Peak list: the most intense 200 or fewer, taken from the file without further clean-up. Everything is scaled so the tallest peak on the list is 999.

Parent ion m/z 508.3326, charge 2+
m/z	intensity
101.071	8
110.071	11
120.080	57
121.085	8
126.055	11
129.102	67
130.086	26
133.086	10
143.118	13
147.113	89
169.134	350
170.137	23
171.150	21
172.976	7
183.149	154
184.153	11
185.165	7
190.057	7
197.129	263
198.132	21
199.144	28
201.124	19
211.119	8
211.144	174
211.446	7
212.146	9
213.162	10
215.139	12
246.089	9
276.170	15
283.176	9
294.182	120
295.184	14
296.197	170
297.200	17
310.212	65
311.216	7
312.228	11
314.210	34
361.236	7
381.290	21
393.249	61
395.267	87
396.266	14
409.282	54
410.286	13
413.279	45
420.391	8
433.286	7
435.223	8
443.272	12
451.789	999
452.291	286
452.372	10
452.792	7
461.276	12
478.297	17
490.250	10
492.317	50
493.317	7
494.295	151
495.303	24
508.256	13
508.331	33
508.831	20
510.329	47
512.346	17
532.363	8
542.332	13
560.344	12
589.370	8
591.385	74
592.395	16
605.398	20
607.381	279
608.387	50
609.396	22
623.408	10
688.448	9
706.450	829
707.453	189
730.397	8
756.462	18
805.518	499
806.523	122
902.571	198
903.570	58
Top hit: LPVVITVFK
Posterior probability: 99%
Calculated monoisotopic mass: 1014.6478 Da
Share of listed intensity explained: 91%
Cleavages seen: 8 of 8
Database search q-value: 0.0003
Neutral mass: 1014.651 Da
Peptide ends: one end was not made by the enzyme
Order not shown by the fragments: none
Assigned peaks:
m/z 120.080: immonium F
m/z 121.085: immonium F isotope
m/z 129.102: y1-H2O
m/z 130.086: y1-NH3
m/z 147.113: y1
m/z 169.134: internal-PV-CO
m/z 170.137: internal-PV-CO isotope
m/z 171.150: internal-VV-CO
m/z 183.149: a2
m/z 184.153: a2 isotope
m/z 185.165: internal-VI-CO
m/z 197.129: internal-PV
m/z 198.132: internal-PV isotope
m/z 199.144: internal-VV
m/z 201.124: internal-TV
m/z 211.144: b2
m/z 212.146: b2 isotope
m/z 213.162: internal-VI
m/z 215.139: internal-IT
m/z 276.170: y2-H2O
m/z 294.182: y2
m/z 295.184: y2 isotope
m/z 296.197: internal-PVV
m/z 297.200: internal-PVV isotope
m/z 310.212: b3
m/z 311.216: b3 isotope
m/z 312.228: internal-VVI
m/z 314.210: internal-VIT
m/z 393.249: y3
m/z 409.282: b4
m/z 410.286: b4 isotope
m/z 443.272: y8-NH3^2
m/z 451.789: y8^2
m/z 452.291: y8^2 isotope
m/z 452.792: y8^2 2nd isotope
m/z 461.276: internal-ITVF
m/z 494.295: y4
m/z 508.331: precursor^2
m/z 508.831: precursor^2 isotope
m/z 510.329: internal-PVVIT
m/z 589.370: y5-H2O
m/z 605.398: b6-H2O
m/z 607.381: y5
m/z 608.387: y5 isotope
m/z 609.396: internal-PVVITV
m/z 623.408: b6
m/z 706.450: y6
m/z 707.453: y6 isotope
m/z 805.518: y7
m/z 806.523: y7 isotope
m/z 902.571: y8
m/z 903.570: y8 isotope

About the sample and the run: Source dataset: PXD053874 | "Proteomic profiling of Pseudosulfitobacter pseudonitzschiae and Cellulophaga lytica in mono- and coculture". Species listed for the study: Cellulophaga lytica and Pseudosulfitobacter pseudonitzschiae. Recorded for this sample: material: cells from agar colonies; medium: RMAR agar (1.2% agar). Protease for the digest: trypsin. Setup: Orbitrap Exploris 480, HCD.